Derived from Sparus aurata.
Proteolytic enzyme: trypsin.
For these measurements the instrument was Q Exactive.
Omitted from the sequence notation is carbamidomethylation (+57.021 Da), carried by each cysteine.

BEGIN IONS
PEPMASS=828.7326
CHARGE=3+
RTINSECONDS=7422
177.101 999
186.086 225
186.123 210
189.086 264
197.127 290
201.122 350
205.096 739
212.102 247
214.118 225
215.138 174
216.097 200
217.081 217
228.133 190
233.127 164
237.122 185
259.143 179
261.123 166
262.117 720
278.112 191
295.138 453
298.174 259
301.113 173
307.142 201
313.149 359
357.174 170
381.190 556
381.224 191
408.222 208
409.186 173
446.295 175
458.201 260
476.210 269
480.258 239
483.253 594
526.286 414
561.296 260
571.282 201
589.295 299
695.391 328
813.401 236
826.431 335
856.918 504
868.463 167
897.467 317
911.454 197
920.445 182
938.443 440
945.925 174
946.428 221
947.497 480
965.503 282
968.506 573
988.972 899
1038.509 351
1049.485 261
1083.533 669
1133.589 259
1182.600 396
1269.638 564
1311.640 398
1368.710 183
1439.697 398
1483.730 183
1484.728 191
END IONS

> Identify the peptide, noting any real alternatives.
GFGFVTYSSVQEVDAAMSARPHK - 90%

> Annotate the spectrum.
a2: 177.101
internal VT: 201.122
b2: 205.096
internal VQ: 228.133
b3: 262.117
internal VQE: 357.174
a4: 381.190
y3: 381.224
b4: 409.186
y6: 695.391
y15(2+): 813.401
y7: 826.431
y16(2+): 856.918
y8: 897.467
y17(2+): 938.443
b9: 946.428
y9: 968.506
y18(2+): 988.972
y19(2+): 1038.509
y10: 1083.533
y11: 1182.600
y12: 1311.640
y13: 1439.697
Probable second peptide in the scan: YPNTIPVTLDVGSQEGHLDSLVK (3+, m/z 828.10): b2 261.123, y4 446.295, b4 476.210, b5 589.295, y12 1269.638, y13 1368.710, y14 1483.730